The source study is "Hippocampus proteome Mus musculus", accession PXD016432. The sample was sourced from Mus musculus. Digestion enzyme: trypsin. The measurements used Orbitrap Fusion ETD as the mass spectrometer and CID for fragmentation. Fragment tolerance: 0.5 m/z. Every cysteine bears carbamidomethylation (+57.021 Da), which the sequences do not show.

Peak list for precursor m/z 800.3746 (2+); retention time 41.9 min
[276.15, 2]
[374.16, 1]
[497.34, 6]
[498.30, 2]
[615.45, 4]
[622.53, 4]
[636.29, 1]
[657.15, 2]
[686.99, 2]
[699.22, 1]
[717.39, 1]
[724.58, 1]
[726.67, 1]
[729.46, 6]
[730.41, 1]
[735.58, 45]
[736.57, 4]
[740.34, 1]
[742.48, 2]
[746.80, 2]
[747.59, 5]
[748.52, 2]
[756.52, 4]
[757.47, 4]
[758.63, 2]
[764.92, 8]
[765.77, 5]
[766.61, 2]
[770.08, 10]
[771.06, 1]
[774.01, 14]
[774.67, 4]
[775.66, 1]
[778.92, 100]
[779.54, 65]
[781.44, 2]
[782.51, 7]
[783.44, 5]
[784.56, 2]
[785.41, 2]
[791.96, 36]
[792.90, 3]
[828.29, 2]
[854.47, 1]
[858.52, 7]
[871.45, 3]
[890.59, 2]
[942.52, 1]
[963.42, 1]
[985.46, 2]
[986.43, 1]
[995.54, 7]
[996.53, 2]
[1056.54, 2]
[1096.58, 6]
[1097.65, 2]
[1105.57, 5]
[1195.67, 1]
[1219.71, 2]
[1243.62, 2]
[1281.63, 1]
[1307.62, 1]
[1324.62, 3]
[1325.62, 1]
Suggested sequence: [+43.0058]-SPEFTHENPLETR
Assignment confidence: 85%
Next best: -
PTMs: carbamylation on the N-terminus | Share of listed intensity explained: 22% | Bond coverage: 9 of 12 | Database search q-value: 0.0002 | Protein match: Sodium/potassium-transporting ATPase subunit alpha-2 (Atp1a2, Q6PIE5) | Protein positions: 226-238 | Observed mass: 1598.735 Da | Residues whose order the peaks leave open: P9-E11, T12-R13
Identified fragments: [(276.15, "y2"), (615.45, "y5"), (622.53, "y10(2+)"), (686.99, "y11(2+)"), (729.46, "y6"), (730.41, "y6 iso1"), (735.58, "y12(2+)"), (858.52, "y7"), (871.45, "b7"), (995.54, "y8"), (996.53, "y8 iso1"), (1096.58, "y9"), (1097.65, "y9 iso1"), (1324.62, "b11"), (1325.62, "b11 iso1")]